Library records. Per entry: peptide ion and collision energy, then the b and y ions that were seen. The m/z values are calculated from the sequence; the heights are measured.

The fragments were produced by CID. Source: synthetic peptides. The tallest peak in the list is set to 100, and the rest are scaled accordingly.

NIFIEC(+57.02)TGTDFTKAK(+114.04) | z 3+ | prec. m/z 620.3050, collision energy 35
228.1343 13 b2
261.1557 4 y1
332.1928 3 y2
375.2027 9 b3
460.2878 4 y3
462.7429 1 y7^2+
488.2867 6 b4
491.2536 1 y8^2+
541.7775 2 y9^2+
561.3355 8 y4
686.3141 13 y11^2+
708.4039 6 y5
742.8561 14 y12^2+
777.3600 1 b6
799.8796 3 b14^2+
816.3903 100 y13^2+
823.4308 4 y6
872.9324 2 y14^2+
878.4077 9 b7
924.4785 2 y7
1151.5038 1 b10

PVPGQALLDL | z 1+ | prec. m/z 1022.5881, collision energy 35
479.2613 1 b5
550.2984 3 b6
663.3824 8 b7
776.4665 14 b8
826.4669 100 y8
891.4935 17 b9

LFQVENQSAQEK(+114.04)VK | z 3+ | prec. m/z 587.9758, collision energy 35
261.1598 20 b2
373.2138 2 y5^2+
389.2183 12 b3
408.7323 2 y6^2+
452.2484 3 y7^2+
488.3191 9 y3
516.2776 2 y8^2+
573.2991 10 y9^2+
617.3617 8 y4
687.3546 60 y11^2+
745.4203 11 y5
751.3839 100 y12^2+
758.8732 2 b12^2+
808.4073 3 b13^2+
816.4574 5 y6
824.9181 12 y13^2+
859.4308 2 b7
903.4894 3 y7

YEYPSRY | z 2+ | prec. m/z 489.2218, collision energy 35
182.0812 7 y1
261.6372 2 y4^2+
293.1132 72 b2
343.1689 16 y5^2+
398.6848 6 b6^2+
407.6901 4 y6^2+
425.2143 4 y3
456.1765 31 b3
522.2671 71 y4
685.3304 100 y5
796.3624 4 b6
814.3730 3 y6

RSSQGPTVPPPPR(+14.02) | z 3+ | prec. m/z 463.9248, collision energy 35
240.6501 3 y4^2+
289.1765 100 y5^2+
338.7107 3 y6^2+
383.2401 3 y3
389.2345 5 y7^2+
407.2143 50 b8^2+
455.7407 10 b9^2+
480.2929 7 y4
573.8170 2 y11^2+
577.3456 61 y5
714.3529 2 b7
813.4213 31 b8

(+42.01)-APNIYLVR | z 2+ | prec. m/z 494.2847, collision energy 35
175.1190 5 y1
274.1874 3 y2
325.1506 2 b3
387.2714 7 y3
437.7609 100 y7^2+
438.2347 66 b4
550.3348 8 y4
601.2980 5 b5
663.4188 1 y5
714.3821 4 b6
813.4505 4 b7

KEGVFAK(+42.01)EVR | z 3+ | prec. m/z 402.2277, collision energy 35
129.5760 8 b2^2+
137.5973 1 y2^2+
158.0868 6 b3^2+
175.1190 47 y1
202.1186 8 y3^2+
258.1448 14 b2
274.1874 61 y2
281.1552 13 b5^2+
287.1714 44 y4^2+
315.1663 3 b3
316.6738 37 b6^2+
322.6899 96 y5^2+
396.2242 100 y6^2+
403.2299 1 y3
414.2347 52 b4
445.7584 4 y7^2+
466.2478 30 b8^2+
474.2691 7 y8^2+
515.7820 17 b9^2+
538.7904 25 y9^2+
561.3031 65 b5
573.3355 58 y4
632.3402 27 b6
644.3726 23 y5
802.4457 5 b7
931.4883 4 b8

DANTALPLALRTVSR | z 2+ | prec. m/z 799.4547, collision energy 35
462.2671 2 y4
473.1991 2 b5
506.8167 3 y9^2+
563.3588 2 y10^2+
568.8248 3 b11^2+
598.8773 3 y11^2+
649.4012 2 y12^2+
706.4226 4 y13^2+
741.9412 100 y14^2+
1012.6262 7 y9
1136.6422 2 b11
1423.7904 3 b14

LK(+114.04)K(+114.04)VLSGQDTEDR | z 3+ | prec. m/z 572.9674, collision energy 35
175.1190 8 y1
260.6217 4 y4^2+
290.1459 31 y2
299.6872 2 b3^2+
318.1352 2 y5^2+
349.2214 10 b4^2+
356.2292 22 b2
382.1645 13 y6^2+
405.7634 33 b5^2+
410.6752 9 y7^2+
419.1885 17 y3
449.2794 34 b6^2+
454.1912 30 y8^2+
477.7902 18 b7^2+
510.7332 29 y9^2+
520.2361 65 y4
541.8195 66 b8^2+
560.2675 13 y10^2+
598.3671 19 b3
599.3329 38 b9^2+
635.2631 100 y5
649.8568 8 b10^2+
681.3364 55 y11^2+
697.4355 50 b4
714.3781 41 b11^2+
763.3217 32 y6
771.8915 18 b12^2+
802.4053 25 y12^2+
810.5196 46 b5
820.3431 67 y7
897.5516 13 b6
907.3752 79 y8
954.5731 5 b7
1020.4592 12 y9

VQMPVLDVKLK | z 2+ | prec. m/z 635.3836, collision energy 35
228.1343 29 b2
260.1969 2 y2
359.1747 12 b3
388.2918 2 y3
456.2275 5 b4
487.3603 8 y4
521.8201 38 y9^2+
555.2960 2 b5
585.8494 8 y10^2+
602.3872 5 y5
668.3800 3 b6
715.4713 5 y6
783.4069 5 b7
814.5397 4 y7
882.4753 3 b8
911.5924 100 y8
1010.5703 1 b9
1042.6329 51 y9
1123.6544 3 b10

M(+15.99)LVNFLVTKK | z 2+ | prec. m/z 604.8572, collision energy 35
261.1267 26 b2
275.2078 4 y2
360.1952 43 b3
376.2554 30 y3
474.2381 17 b4
475.3239 26 y4
531.3395 4 y9^2+
588.4079 22 y5
621.3065 9 b5
734.3906 9 b6
735.4763 26 y6
833.4590 17 b7
849.5193 100 y7
934.5067 4 b8
948.5877 83 y8
1061.6718 4 y9
1062.6016 9 b9

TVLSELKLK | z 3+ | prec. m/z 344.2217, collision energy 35
201.1234 12 b2
251.1916 4 y4^2+
359.2289 2 y6^2+
415.7709 100 y7^2+
465.3051 3 y8^2+

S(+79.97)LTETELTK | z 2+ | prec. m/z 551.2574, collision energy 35
248.1605 18 y2
281.0897 35 b2
296.1711 1 y5^2+
361.2445 15 y3
382.1374 38 b3
411.2162 9 y7^2+
467.7582 3 y8^2+
490.2871 24 y4
511.1800 23 b4
591.3348 70 y5
612.2277 8 b5
720.3774 75 y6
741.2703 7 b6
821.4251 100 y7
854.3543 9 b7
955.4020 12 b8

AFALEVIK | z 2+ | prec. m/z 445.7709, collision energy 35
147.1128 2 y1
219.1128 33 b2
260.1969 1 y2
290.1499 9 b3
359.2653 2 y3
403.2340 2 b4
410.2524 5 y7^2+
488.3079 6 y4
601.3920 17 y5
631.3450 2 b6
672.4291 100 y6
744.4291 5 b7
819.4974 1 y7